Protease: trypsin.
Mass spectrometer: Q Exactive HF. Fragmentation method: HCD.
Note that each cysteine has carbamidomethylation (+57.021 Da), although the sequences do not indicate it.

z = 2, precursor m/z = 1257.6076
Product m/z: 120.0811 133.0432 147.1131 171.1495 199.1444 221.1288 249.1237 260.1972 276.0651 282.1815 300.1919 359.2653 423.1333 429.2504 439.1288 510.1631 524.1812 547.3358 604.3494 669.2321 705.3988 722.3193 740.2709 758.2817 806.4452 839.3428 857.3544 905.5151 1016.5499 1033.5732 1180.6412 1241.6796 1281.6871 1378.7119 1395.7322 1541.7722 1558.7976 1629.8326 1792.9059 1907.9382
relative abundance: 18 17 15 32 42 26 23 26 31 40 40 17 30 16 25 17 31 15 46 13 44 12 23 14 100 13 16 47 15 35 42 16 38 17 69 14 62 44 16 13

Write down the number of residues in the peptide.
22 residues in total.

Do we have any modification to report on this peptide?
Modifications to report: none.

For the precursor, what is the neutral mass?
2513.201 Da, i.e. (m/z − 1.00728) × 2.

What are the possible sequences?
VVTFCDYAYNTFQVTTGGMVLK
Confidence: 99%

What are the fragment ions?
806.4452 y8; 1395.7322 y13; 1558.7976 y14; 905.5151 y9; 604.3494 y6; 705.3988 y7; 1629.8326 y15; 1180.6412 y11; 199.1444 b2; 282.1815 b3-H2O; 300.1919 b3; 1281.6871 y12; 1033.5732 y10; 171.1495 a2; 276.0651 internal-CD; 524.1812 internal-TFCD; 423.1333 internal-FCD; 221.1288 internal-TF-CO; 260.1972 y2; 439.1288 internal-CDY; 249.1237 internal-TF; 120.0811 Imm-F; 133.0432 Imm-C(cam); 359.2653 y3; 1378.7119 y13-NH3; 510.1631 internal-CDYA; 429.2504 b4-H2O; 1792.9059 y16; 147.1131 y1; 1016.5499 y10-NH3; 1541.7722 y14-NH3; 1907.9382 y17; 722.3193 b6

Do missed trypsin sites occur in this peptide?
Missed sites: 0.

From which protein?
Complement C1q subcomponent subunit B (C1QB, P02746), residues 194 to 215.

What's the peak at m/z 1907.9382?
The signal at m/z 1907.9382 corresponds to y17, namely the last 17 residues (DYAYNTFQVTTGGMVLK), charge 1+.

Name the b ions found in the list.
b2, b3 and b6.